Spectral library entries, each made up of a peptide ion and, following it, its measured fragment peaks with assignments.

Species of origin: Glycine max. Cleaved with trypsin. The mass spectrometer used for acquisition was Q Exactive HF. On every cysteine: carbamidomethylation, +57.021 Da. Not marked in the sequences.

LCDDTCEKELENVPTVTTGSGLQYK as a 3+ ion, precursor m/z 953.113
199.107 171 internal PT
215.140 37
230.006 35
244.093 53 internal EN
246.127 78 a2
274.122 217 b2
276.064 72 internal CD
280.166 152 internal VPT-H2O
298.176 56 internal VPT
310.174 118 y2
357.175 53 internal LEN
389.149 51 b3
550.283 52
608.341 62 y5
695.373 61 y6
752.387 250 y7
853.440 318 y8
894.299 64 b7
1053.564 177 y10
1151.438 80 b9
1154.593 155
1233.657 64 y12-H2O
1251.658 999 y12
1394.564 69
1507.604 133 b12
Est. probability: 0.99

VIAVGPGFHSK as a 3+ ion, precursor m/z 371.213
84.045 36
84.081 112 immonium K-NH3
86.097 999 immonium L/I
87.056 23
91.058 111
102.055 37
110.071 94 immonium H
115.050 16
120.081 198 immonium F
127.050 31
127.086 71 internal GP-CO
129.102 107 y1-H2O
130.086 66 y1-NH3
143.118 388 internal AV-CO
147.113 102 y1
155.045 27
155.081 39 internal GP
157.096 15 internal VG
157.133 111 internal IA-CO
171.113 120 internal AV
172.071 23
175.118 89
185.092 21
185.129 78 internal IA
185.164 358 a2
191.117 62
199.180 34
213.159 76 b2
223.108 17
225.097 28 internal HS
228.134 67 internal AVG
234.144 41 y2
268.978 20
272.134 15
284.196 17 b3
285.009 199
285.135 16 internal FH
288.203 18
289.162 26
294.181 93
312.176 26
336.675 65 y6++
342.154 19 internal GFH
353.191 24 y3-H2O
355.069 144
365.187 46 y7++
385.150 23
402.244 144
425.261 26
441.250 16
468.234 16
496.228 55
515.329 124
518.269 17 y4
524.270 33
529.343 49
556.299 20
557.285 18 y5-H2O
575.291 87 y5
583.260 18
672.345 62 y6
711.354 27 y7-H2O
729.366 163 y7
828.429 15 y8
Est. probability: 0.99